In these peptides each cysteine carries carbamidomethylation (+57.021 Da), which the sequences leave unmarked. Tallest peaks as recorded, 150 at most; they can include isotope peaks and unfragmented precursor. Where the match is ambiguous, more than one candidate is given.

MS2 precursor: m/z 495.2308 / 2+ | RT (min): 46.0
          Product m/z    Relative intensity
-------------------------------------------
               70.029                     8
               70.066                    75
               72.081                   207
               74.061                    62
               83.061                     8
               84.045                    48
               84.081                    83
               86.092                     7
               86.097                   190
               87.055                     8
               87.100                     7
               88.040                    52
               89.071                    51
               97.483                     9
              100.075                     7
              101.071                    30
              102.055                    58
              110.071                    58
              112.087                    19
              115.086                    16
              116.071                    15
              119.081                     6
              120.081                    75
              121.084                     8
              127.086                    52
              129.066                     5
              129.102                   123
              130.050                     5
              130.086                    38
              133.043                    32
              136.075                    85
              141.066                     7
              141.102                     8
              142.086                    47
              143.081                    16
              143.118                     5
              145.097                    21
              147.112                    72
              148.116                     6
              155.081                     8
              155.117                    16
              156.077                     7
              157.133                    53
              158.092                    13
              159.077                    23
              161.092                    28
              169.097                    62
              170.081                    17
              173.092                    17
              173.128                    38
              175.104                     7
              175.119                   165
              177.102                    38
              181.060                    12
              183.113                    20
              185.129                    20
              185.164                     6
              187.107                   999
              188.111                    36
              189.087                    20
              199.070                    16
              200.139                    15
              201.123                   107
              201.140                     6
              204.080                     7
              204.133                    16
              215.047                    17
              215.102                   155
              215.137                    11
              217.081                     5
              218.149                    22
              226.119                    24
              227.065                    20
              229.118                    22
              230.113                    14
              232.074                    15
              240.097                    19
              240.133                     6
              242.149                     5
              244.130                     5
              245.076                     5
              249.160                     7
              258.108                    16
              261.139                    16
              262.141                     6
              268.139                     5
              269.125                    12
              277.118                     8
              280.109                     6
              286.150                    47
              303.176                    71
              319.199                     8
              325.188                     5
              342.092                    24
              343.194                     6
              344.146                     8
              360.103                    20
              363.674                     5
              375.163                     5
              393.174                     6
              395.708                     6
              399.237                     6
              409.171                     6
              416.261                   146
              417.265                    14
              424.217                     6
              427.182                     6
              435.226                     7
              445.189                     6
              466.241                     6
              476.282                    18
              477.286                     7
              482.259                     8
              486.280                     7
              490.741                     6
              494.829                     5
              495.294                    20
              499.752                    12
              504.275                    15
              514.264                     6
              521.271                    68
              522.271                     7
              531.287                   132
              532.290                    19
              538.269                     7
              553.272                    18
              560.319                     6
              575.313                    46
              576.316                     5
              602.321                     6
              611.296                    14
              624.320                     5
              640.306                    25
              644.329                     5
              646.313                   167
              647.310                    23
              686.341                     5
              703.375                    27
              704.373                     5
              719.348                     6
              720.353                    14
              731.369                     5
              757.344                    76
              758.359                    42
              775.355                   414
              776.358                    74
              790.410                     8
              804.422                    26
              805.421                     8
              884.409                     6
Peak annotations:
y1 +R: 175.12
y2 +Q: 303.18
y3 +L: 416.26
y4 +D: 531.29
y5 +D: 646.31
y6 +E: 775.36
b2 +DV: 215.10
b3 +E: 344.15
y1-NH3: 158.09
y2-NH3: 286.15
y3-NH3: 399.24
y4-NH3: 514.26
y6-H2O: 757.34
a1: 88.04
a2: 187.11
VE-CO internal: 201.12
ED-CO internal: 217.08
ED-H2O internal: 227.07
VE internal: 229.12
LQ internal: 242.15
ED internal: 245.08
EDD-H2O internal: 342.09
EDD internal: 360.10
immonium V: 72.08
immonium E-H2O: 84.05
immonium L/I: 86.10
immonium Q: 101.07
immonium E: 102.06
immonium R-NH3: 112.09
immonium L/I isotope: 87.10
a2 isotope: 188.11
y3 isotope: 417.27
y4 isotope: 532.29
y5 isotope: 647.31
y6 isotope: 776.36
Sequence: DVEDDLQR, 0.99
PTMs: none; Elemental formula: C39H64N12O18; Theoretical neutral mass: 988.4462 Da; Explained intensity: 60%

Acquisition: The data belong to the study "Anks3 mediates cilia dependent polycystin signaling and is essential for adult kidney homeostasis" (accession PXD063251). Sample species: Mus musculus. Experimental condition: strain: Pkd1 flox/flox; Pax8rtTA; TetOCre; material: primary kidney cell culture; extract: anti-Anks3 immunoprecipitate, 75 kDa gel band. Protease for the digest: trypsin. These spectra were measured on Q Exactive Plus.